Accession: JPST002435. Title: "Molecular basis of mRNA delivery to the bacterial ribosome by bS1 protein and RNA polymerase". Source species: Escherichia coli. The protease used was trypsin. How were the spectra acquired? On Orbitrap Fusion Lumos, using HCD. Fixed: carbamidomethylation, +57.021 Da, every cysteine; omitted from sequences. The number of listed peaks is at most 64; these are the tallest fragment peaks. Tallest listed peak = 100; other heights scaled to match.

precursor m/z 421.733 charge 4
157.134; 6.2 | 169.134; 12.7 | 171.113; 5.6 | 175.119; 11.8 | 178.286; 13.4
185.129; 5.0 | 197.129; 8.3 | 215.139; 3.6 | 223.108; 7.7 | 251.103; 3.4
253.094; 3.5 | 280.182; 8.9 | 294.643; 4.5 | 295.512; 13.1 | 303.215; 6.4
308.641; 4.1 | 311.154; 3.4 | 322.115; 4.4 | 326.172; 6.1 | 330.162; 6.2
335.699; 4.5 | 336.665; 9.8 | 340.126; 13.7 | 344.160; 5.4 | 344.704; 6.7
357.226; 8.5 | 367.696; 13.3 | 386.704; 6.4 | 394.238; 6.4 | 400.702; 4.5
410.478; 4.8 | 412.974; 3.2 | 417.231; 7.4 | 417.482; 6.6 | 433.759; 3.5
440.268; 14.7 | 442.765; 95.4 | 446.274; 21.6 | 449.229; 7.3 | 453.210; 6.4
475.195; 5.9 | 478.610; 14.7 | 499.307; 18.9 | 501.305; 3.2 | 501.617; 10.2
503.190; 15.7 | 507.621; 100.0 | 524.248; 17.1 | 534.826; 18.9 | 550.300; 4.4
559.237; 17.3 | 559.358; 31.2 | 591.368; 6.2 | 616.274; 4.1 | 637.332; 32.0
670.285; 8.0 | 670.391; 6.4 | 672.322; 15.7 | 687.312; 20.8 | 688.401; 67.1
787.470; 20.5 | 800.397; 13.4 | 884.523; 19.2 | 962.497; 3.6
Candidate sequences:
1. YSDHIALPVEIE[Methyl]KR (prob. 90%)
Intensity explained: 77%; Bonds covered: 13 of 13; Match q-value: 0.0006; From protein: Chaperone protein HtpG (htpG, P0A6Z5); Residues: 200-213; Protein's organism: Escherichia coli; Observed mass: 1682.903 Da
Annotated peaks: 157.134 [int(IA-CO)] | 169.134 [int(PV-CO)] | 175.119 [y_1] | 185.129 [int(IA)] | 197.129 [int(PV)] | 223.108 [a_2] | 251.103 [b_2] | 253.094 [int(DH)] | 280.182 [y_4^2] | 295.512 [y_7^3] | 303.215 [y_2] | 308.641 [b_5^2] | 322.115 [int(SDH-H2O)] | 326.172 [int(PVE)] | 335.699 [y_5-H2O^2] | 340.126 [int(SDH)] | 344.160 [b_6^2] | 344.704 [y_5^2] | 394.238 [y_6^2] | 400.702 [b_7^2] | 417.231 [prec-H2O^4] | 417.482 [prec-H2O^4 M+1] | 433.759 [y_7-H2O^2] | 440.268 [y_11^3] | 442.765 [y_7^2] | 446.274 [y_3] | 449.229 [b_8^2] | 453.210 [int(SDHI)] | 475.195 [a_4] | 478.610 [y_12^3] | 499.307 [y_8^2] | 503.190 [b_4] | 507.621 [y_13^3] | 534.826 [y_9^2] | 559.358 [y_4] | 591.368 [y_10^2] | 616.274 [b_5] | 670.391 [y_5-H2O] | 687.312 [b_6] | 688.401 [y_5] | 787.470 [y_6] | 800.397 [b_7] | 884.523 [y_7]